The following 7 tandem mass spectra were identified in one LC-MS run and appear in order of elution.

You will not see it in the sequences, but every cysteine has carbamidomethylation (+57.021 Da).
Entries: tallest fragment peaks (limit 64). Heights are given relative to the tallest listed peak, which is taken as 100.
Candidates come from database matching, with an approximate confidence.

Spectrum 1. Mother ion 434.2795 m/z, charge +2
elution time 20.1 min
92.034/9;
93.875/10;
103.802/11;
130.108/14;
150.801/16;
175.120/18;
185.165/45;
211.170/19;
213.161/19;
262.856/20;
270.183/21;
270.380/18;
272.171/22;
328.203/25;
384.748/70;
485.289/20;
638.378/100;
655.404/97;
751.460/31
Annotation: {"y1 +R": 175.120, "y2 +P": 272.171, "y4 +GR": 485.289, "y6 +GL": 655.404, "y6²⁺": 328.203, "y7²⁺ +L": 384.748, "b2 +VL": 213.161, "b3 +G": 270.183, "y6-NH3": 638.378, "y7-NH3": 751.460, "a2": 185.165}
Putative IDs:
1. VLGLGRPR (confidence 0.99)

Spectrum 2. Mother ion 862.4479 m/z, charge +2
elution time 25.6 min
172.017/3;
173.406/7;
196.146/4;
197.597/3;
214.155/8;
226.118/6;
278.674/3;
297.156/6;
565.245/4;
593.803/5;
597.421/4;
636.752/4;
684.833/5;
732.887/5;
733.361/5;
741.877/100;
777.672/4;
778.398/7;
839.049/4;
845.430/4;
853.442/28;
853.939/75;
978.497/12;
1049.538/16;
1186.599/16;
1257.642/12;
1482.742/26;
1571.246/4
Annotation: {"y9": 978.497, "y10 +A": 1049.538, "y11 +H": 1186.599, "y11²⁺": 593.803, "y12 +A": 1257.642, "y14 +PQ": 1482.742, "y14²⁺": 741.877, "y13-NH3²⁺": 684.833, "y14-NH3²⁺": 733.361, "a2": 214.155, "precursor-H2O²⁺": 853.442, "precursor-NH3²⁺": 853.939, "PQ internal": 226.118, "PQA internal": 297.156}
Putative IDs:
1. QIPQAHASLTSGTWAR (confidence 0.90)

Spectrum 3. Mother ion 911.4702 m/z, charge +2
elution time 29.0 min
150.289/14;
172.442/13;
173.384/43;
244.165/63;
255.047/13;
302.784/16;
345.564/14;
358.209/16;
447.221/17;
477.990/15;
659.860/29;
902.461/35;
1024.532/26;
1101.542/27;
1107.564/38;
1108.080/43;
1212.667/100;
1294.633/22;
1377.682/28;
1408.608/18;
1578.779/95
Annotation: {"y2 +PK": 244.165, "y3 +N": 358.209, "y11²⁺": 659.860, "b10": 1101.542, "b12 +YL": 1377.682, "b14 +SN": 1578.779, "precursor-H2O²⁺": 902.461}
Putative IDs:
1. SSLTDDRVNLYLSNPK (confidence 0.90)

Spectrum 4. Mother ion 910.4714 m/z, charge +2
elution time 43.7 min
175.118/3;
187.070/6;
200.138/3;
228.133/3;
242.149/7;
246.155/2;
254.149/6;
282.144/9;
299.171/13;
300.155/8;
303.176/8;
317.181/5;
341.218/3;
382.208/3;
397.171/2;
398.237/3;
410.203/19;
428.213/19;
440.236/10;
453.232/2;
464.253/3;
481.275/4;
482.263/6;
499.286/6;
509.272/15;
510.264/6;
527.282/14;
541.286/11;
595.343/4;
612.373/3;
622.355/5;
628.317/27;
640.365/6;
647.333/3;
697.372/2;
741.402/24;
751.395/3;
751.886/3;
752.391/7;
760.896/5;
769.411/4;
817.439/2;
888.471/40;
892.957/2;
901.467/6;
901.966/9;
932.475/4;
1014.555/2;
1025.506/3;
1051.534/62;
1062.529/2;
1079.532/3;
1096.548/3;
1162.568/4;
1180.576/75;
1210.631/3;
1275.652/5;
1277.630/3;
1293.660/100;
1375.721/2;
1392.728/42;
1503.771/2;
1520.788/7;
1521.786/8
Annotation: {"y1 +R": 175.118, "y2 +A": 246.155, "y3 +G": 303.176, "y4 +H": 440.236, "y5 +T": 541.286, "y6 +S": 628.317, "y7 +L": 741.402, "y8 +F": 888.471, "y9 +Y": 1051.534, "y10 +E": 1180.576, "y11 +L": 1293.660, "y11²⁺": 647.333, "y12 +V": 1392.728, "y13 +Q": 1520.788, "y13²⁺": 760.896, "y14²⁺ +L": 817.439, "b2 +EG": 187.070, "b3 +L": 300.155, "b4 +Q": 428.213, "b5 +V": 527.282, "b6 +L": 640.365, "b7 +E": 769.411, "b8 +Y": 932.475, "b9 +F": 1079.532, "y10-H2O": 1162.568, "y11-H2O": 1275.652, "y13-NH3": 1503.771, "y13-H2O²⁺": 751.886, "b3-H2O": 282.144, "b4-H2O": 410.203, "b5-H2O": 509.272, "b6-H2O": 622.355, "b7-H2O": 751.395, "b7-NH3": 752.391, "a5": 499.286, "a6": 612.373, "precursor-H2O²⁺": 901.467, "precursor-NH3²⁺": 901.966, "QV-CO internal": 200.138, "QV internal": 228.133, "LQ internal": 242.149, "GLQ internal": 299.171, "LQV internal": 341.218, "GLQV internal": 398.237, "y13+i": 1521.786}
Putative IDs:
1. EGLQVLEYFLSTHGAR (confidence 0.99)

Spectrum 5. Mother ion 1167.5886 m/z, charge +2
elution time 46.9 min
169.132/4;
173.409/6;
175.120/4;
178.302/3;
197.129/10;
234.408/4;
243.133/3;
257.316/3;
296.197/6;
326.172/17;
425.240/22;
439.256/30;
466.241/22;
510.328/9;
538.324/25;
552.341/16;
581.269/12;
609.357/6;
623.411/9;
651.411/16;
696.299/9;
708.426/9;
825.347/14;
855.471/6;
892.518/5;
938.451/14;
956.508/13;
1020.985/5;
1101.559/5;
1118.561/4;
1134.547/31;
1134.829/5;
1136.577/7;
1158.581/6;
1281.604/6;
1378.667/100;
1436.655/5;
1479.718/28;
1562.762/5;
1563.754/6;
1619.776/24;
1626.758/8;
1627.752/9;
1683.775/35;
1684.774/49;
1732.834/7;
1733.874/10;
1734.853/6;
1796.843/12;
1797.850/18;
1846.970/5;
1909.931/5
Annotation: {"y1 +R": 175.120, "y4 +GAY": 466.241, "y5 +D": 581.269, "y6 +D": 696.299, "y7 +E": 825.347, "y10 +PVI": 1134.547, "y11 +F": 1281.604, "y12 +P": 1378.667, "y13 +T": 1479.718, "y14 +M[Oxidation]": 1626.758, "y15 +G": 1683.775, "y16 +L": 1796.843, "y17 +L": 1909.931, "b2 +VP": 197.129, "b3 +V": 296.197, "b4 +E": 425.240, "b5 +L": 538.324, "b6 +L": 651.411, "b7 +G": 708.426, "b8 +M[Oxidation]": 855.471, "b9 +T": 956.508, "y14-CH4SO": 1562.762, "y15-CH4SO": 1619.776, "b9-CH4SO": 892.518, "a2": 169.132, "a5": 510.328, "a6": 623.411, "precursor-H2O²⁺": 1158.581, "EL internal": 243.133, "PVE internal": 326.172, "PVEL internal": 439.256, "PVELL internal": 552.341, "y14-CH4SO+i": 1563.754, "y14+i": 1627.752, "y15+i": 1684.774, "y16+i": 1797.850}
Putative IDs:
1. VPVELLGM[Oxidation]TPFPVIEDDGAYR (confidence 0.99)

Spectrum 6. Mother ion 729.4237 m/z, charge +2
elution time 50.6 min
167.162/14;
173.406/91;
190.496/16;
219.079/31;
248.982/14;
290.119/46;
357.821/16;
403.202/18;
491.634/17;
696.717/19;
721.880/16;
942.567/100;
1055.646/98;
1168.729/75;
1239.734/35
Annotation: {"y8": 942.567, "y9 +I": 1055.646, "y10 +L": 1168.729, "b2 +M[Oxidation]A": 219.079, "b3 +A": 290.119, "b4 +L": 403.202}
Putative IDs:
1. M[Oxidation]AALIEDLLLLAR (confidence 0.90)

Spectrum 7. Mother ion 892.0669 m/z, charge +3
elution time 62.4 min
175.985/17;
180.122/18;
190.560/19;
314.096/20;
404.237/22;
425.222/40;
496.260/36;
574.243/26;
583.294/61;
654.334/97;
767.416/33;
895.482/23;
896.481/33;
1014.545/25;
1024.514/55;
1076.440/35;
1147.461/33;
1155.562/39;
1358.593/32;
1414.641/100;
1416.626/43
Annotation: {"y3 +FMK": 425.222, "y4 +A": 496.260, "y5 +S": 583.294, "y6 +A": 654.334, "y7 +L": 767.416, "y8 +Q": 895.482, "y9 +E": 1024.514, "y10 +M": 1155.562, "y13 +GDS": 1414.641, "b10": 1076.440, "b11 +A": 1147.461, "b3-H2O": 314.096}
Putative IDs:
1. DSETNTEVEAALGDSMEQLASAFMK (confidence 0.90)

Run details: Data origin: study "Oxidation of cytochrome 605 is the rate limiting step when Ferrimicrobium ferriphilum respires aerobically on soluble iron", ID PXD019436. Origin (species): Ferrimicrobium acidiphilum DSM 19497. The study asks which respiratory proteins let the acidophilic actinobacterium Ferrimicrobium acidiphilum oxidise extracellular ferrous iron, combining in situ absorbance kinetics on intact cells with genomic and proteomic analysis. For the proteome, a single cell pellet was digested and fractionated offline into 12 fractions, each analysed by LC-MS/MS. Experimental condition: strain: DSM 19497; material: cells. The enzyme used for digestion was trypsin. Instrument: Orbitrap Fusion (fragmentation by HCD).